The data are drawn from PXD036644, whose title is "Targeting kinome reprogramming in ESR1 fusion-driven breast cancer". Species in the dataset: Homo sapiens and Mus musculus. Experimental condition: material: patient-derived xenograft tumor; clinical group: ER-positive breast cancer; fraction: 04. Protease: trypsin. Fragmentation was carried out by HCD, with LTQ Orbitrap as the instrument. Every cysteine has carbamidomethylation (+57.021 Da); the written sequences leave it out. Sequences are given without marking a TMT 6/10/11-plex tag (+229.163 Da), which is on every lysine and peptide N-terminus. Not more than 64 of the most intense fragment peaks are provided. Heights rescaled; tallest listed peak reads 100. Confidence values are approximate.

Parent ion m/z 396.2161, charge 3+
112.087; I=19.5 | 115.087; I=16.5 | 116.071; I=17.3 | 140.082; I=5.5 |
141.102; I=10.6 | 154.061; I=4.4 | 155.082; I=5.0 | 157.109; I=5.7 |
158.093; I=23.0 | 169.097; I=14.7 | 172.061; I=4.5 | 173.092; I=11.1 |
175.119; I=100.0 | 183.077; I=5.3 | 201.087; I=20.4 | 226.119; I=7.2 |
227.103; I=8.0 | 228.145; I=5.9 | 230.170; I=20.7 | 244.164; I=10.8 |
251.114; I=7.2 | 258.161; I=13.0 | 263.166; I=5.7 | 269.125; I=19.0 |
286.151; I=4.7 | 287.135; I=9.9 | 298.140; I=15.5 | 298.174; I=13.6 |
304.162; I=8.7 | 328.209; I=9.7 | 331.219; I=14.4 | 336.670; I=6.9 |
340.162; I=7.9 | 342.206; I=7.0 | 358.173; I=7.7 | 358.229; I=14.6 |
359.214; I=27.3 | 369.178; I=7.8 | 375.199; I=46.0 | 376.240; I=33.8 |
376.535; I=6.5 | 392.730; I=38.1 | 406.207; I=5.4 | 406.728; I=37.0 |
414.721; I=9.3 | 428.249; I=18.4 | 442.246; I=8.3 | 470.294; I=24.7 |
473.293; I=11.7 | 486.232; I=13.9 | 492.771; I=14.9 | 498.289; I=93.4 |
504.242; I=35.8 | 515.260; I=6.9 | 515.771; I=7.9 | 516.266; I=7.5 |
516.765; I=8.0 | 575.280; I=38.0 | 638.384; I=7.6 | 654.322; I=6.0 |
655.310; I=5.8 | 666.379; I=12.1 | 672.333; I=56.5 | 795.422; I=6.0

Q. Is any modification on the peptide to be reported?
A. No modifications to list.

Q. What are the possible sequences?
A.
1) ERPAEAER (near certain)

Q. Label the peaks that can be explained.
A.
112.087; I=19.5 [immonium R-NH3] | 115.087; I=16.5 [?] | 116.071; I=17.3 [?] | 140.082; I=5.5 [?] |
141.102; I=10.6 [internal PA-CO] | 154.061; I=4.4 [?] | 155.082; I=5.0 [?] | 157.109; I=5.7 [y1-H2O] |
158.093; I=23.0 [y1-NH3] | 169.097; I=14.7 [internal PA] | 172.061; I=4.5 [?] | 173.092; I=11.1 [internal AE-CO] |
175.119; I=100.0 [y1] | 183.077; I=5.3 [internal AE-H2O] | 201.087; I=20.4 [internal AE] | 226.119; I=7.2 [?] |
227.103; I=8.0 [?] | 228.145; I=5.9 [?] | 230.170; I=20.7 [intact tag] | 244.164; I=10.8 [?] |
251.114; I=7.2 [?] | 258.161; I=13.0 [b2^2] | 263.166; I=5.7 [?] | 269.125; I=19.0 [?] |
286.151; I=4.7 [y2-H2O] | 287.135; I=9.9 [y2-NH3] | 298.140; I=15.5 [internal PAE] | 298.174; I=13.6 [b3-NH3^2] |
304.162; I=8.7 [y2] | 328.209; I=9.7 [?] | 331.219; I=14.4 [a1] | 336.670; I=6.9 [y6^2] |
340.162; I=7.9 [?] | 342.206; I=7.0 [b4^2] | 358.173; I=7.7 [y3-NH3] | 358.229; I=14.6 [?] |
359.214; I=27.3 [b1] | 369.178; I=7.8 [internal PAEA] | 375.199; I=46.0 [y3] | 376.240; I=33.8 [?] |
376.535; I=6.5 [?] | 392.730; I=38.1 [?] | 406.207; I=5.4 [y7-NH3^2] | 406.728; I=37.0 [b5^2] |
414.721; I=9.3 [y7^2] | 428.249; I=18.4 [?] | 442.246; I=8.3 [b6^2] | 470.294; I=24.7 [?] |
473.293; I=11.7 [?] | 486.232; I=13.9 [y4-H2O] | 492.771; I=14.9 [?] | 498.289; I=93.4 [b2-NH3] |
504.242; I=35.8 [y4] | 515.260; I=6.9 [?] | 515.771; I=7.9 [?] | 516.266; I=7.5 [?] |
516.765; I=8.0 [?] | 575.280; I=38.0 [y5] | 638.384; I=7.6 [?] | 654.322; I=6.0 [y6-H2O] |
655.310; I=5.8 [y6-NH3] | 666.379; I=12.1 [b4-NH3] | 672.333; I=56.5 [y6] | 795.422; I=6.0 [b5-NH3]

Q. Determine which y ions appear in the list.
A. y1, y2, y3, y4, y5, y6 and y7.

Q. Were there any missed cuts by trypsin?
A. None were missed.

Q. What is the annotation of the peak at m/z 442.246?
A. Peak at m/z 442.246, assigned b6^2: the first 6 residues (ERPAEA), charge 2+.

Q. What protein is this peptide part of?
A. Guanine nucleotide exchange factor VAV2 (VAV2, P52735, Homo sapiens), residues 699 to 706; number of other genes with the same peptide: 1.